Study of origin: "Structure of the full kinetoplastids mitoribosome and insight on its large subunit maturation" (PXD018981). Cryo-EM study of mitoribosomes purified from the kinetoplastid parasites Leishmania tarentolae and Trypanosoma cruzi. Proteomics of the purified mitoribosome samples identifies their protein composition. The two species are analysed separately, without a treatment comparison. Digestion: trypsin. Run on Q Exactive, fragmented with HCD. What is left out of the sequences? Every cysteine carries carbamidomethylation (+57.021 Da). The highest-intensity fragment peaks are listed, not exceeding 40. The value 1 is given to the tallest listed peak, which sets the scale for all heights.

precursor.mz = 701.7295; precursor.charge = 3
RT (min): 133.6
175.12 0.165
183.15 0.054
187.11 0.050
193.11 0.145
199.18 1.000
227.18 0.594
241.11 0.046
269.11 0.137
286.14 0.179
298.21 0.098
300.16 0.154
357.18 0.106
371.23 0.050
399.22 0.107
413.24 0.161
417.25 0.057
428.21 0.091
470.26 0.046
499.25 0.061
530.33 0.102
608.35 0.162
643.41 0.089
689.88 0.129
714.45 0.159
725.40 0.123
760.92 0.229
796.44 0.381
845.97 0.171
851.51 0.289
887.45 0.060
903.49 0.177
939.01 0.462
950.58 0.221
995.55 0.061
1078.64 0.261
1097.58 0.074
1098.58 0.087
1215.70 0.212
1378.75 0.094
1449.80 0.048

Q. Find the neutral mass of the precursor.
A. Neutral mass = 3 × (m/z − 1.00728) = 2102.167 Da.

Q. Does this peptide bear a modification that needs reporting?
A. No.

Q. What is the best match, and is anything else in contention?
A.
- LLADVAAAYHQVHAILLER, probability 99%

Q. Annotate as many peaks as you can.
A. y1 = 175.12, y3 = 417.25, y4 = 530.33, y5 = 643.41, y6 = 714.45, y7 = 851.51, y8 = 950.58, y9 = 1078.64, y10 = 1215.70, y10²⁺ = 608.35, y11 = 1378.75, y11²⁺ = 689.88, y12 = 1449.80, y12²⁺ = 725.40, y13²⁺ = 760.92, y14²⁺ = 796.44, y15²⁺ = 845.97, y16²⁺ = 903.49, y17²⁺ = 939.01, y18²⁺ = 995.55, b2 = 227.18, b3 = 298.21, b4 = 413.24, a2 = 199.18, int(ADV) = 286.14, int(LAD) = 300.16, int(ADVA) = 357.18, int(LADV) = 399.22

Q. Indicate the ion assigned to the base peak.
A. What appears at m/z 199.18 is a2, namely the first 2 residues (LL), charge 1+, minus CO.

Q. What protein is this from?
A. Uncharacterized protein (LtaPh_2209500, A0A640KGX4, Leishmania tarentolae), residues 301 to 319.